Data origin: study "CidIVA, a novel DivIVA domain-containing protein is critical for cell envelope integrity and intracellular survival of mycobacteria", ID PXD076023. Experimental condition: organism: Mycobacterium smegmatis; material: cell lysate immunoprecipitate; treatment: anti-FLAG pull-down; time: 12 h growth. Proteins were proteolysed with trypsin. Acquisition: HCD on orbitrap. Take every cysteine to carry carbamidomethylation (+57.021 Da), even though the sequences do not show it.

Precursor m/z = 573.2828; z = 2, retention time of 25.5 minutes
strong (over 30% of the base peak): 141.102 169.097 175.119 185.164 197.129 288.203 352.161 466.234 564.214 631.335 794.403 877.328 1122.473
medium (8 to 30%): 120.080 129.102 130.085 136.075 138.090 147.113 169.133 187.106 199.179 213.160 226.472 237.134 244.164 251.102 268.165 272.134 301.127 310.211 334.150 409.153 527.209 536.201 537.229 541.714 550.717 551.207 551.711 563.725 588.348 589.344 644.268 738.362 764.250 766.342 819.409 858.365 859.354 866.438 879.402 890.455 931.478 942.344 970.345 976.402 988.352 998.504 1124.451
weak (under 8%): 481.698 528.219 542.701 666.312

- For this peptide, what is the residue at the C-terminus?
  Arginine, symbol R.

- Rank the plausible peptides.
  DVHYEVDLR
Assignment confidence: secure, 99%

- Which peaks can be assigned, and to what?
  136.075 = Imm-Y; 175.119 = y1; 187.106 = a2; 288.203 = y2; 334.150 = b3-H2O; 352.161 = b3; 466.234 = y7++; 631.335 = y5; 644.268 = b5; 794.403 = y6; 858.365 = b7

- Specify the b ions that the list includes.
  b3, b5 and b7.

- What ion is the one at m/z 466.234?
  The peak at m/z 466.234 is y7++: the last 7 residues (HYEVDLR), charge 2+.

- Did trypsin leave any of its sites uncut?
  None present.